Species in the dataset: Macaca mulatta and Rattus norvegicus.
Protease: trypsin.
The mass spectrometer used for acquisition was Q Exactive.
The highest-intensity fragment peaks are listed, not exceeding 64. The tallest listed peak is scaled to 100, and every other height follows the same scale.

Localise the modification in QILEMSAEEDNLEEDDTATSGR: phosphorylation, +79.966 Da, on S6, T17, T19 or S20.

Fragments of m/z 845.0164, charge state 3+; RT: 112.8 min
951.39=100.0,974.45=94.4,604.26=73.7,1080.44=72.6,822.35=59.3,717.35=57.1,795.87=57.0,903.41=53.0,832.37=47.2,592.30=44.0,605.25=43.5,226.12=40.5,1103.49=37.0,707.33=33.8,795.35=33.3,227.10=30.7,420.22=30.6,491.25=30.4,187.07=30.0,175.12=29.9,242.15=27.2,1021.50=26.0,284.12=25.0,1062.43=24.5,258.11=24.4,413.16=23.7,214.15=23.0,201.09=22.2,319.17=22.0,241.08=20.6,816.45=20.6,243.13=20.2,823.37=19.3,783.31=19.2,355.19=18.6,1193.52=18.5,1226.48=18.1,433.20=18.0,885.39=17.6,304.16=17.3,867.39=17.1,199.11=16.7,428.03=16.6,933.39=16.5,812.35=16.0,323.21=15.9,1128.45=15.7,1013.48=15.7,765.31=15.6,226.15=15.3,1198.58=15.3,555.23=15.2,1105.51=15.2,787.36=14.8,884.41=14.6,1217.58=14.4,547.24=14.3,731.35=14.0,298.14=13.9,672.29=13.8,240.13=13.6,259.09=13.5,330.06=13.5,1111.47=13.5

S6 is the site: QILEMS[Phospho]AEEDNLEEDDTATSGR. A fit to y8 at 822.35, y9 at 951.39 and y10 at 1080.44 is obtained with S6 and not with T17. Evidence: y8 at 822.35, y9 at 951.39 and y10 at 1080.44. Fits S6. Does not fit T19. Evidence: y8 at 822.35, y9 at 951.39 and y10 at 1080.44. Fits S6. Does not fit S20.

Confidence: high, 99%
Assignments: 175.12 = y1; 319.17 = y3; 420.22 = y4; 491.25 = y5; 592.30 = y6; 707.33 = y7; 822.35 = y8; 951.39 = y9; 1080.44 = y10; 1193.52 = y11; 242.15 = b2; 933.39 = y9-H2O; 1062.43 = y10-H2O; 884.41 = b8-H3PO4; 214.15 = a2; 812.35 = precursor-H3PO4+++